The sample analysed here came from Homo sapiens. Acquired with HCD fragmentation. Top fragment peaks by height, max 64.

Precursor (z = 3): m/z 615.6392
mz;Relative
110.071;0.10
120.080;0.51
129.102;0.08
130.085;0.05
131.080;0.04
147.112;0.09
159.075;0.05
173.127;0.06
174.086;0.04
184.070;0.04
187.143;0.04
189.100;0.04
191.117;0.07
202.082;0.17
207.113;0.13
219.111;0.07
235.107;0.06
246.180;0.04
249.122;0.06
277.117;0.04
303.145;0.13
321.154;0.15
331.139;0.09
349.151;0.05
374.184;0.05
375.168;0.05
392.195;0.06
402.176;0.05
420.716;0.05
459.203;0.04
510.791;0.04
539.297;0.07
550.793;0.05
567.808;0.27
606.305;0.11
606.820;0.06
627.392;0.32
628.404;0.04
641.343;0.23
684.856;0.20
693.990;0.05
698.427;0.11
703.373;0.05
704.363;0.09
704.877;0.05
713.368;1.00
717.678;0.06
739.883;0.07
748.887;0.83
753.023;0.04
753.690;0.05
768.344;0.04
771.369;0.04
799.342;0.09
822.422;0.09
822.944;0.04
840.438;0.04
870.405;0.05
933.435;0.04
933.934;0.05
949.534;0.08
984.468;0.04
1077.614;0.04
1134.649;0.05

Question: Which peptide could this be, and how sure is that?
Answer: GGSFAGSFGGAGGHAPGVARK - secure, 99%

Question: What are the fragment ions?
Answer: 110.071 H immonium, 120.080 F immonium, 129.102 y1-18, 130.085 y1-17, 147.112 y1, 174.086 a3, 184.070 b3-18, 191.117 int FA-28, 202.082 b3, 207.113 int SF-28, 219.111 int FA, 235.107 int SF, 321.154 a4, 331.139 b4-18, 349.151 b4, 402.176 b5-18, 459.203 b6-18, 510.791 y11^2+, 539.297 y12^2+, 567.808 y13^2+, 627.392 y6, 641.343 y14^2+, 684.856 y15^2+, 698.427 y7, 704.363 y16-18^2+, 713.368 y16^2+, 739.883 y17-18^2+, 748.887 y17^2+, 822.422 y18^2+, 949.534 y10

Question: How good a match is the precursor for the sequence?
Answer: That is an error of -6.5 ppm, since the calculated m/z is 615.6432.